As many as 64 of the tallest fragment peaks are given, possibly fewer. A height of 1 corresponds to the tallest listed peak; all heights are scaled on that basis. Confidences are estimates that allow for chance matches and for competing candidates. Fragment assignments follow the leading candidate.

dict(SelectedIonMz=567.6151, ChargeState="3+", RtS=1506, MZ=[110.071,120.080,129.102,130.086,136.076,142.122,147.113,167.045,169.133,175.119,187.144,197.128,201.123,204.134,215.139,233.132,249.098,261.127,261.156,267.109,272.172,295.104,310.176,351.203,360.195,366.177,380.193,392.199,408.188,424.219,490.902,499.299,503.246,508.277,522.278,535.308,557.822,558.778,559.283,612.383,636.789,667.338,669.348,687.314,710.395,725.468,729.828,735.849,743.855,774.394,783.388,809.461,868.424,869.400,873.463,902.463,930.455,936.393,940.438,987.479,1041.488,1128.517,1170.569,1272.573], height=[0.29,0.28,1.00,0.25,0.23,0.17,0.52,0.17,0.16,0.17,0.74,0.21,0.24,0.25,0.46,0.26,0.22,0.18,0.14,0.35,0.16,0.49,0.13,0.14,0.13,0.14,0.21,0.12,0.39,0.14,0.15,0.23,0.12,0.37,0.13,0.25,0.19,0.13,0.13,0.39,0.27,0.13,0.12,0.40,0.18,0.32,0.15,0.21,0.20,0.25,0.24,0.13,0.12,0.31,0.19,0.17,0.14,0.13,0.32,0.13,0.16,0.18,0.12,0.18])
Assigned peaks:
y1 147.113
y2 261.156
y3 424.219
y5 667.338
y7 869.400
y8 940.438
y9 1041.488
y10 1128.517
y12 1272.573
y12^2 636.789
y13^2 687.314
y14^2 743.855
b2 215.139
y1-H2O 129.102
y1-NH3 130.086
b2-H2O 197.128
a2 187.144
Y immonium 136.076
Top candidate: LTLTGSSTASDDKYNK
Match confidence: near certain, 99%
Other possibilities: n/a
Modified residues: none
Calculated monoisotopic mass: 1699.8265 Da
Error: -1.8 ppm
Matched intensity: 39%
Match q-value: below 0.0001
Measured neutral mass: 1699.823 Da
Order not shown by the fragments: L1-T2, G5-S6, S10-D11, D12-K13
Probably co-isolated: RHEVFNFGK, 2+, precursor 567.30. Ions: y2 204.134, y3 351.203, b4 522.278, b5 669.348, b6 783.388, b7 930.455, b8 987.479

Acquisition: Sample source (organism): Prevotella intermedia ATCC 25611 = DSM 20706. Digested with trypsin. Data were collected on Orbitrap Fusion Lumos.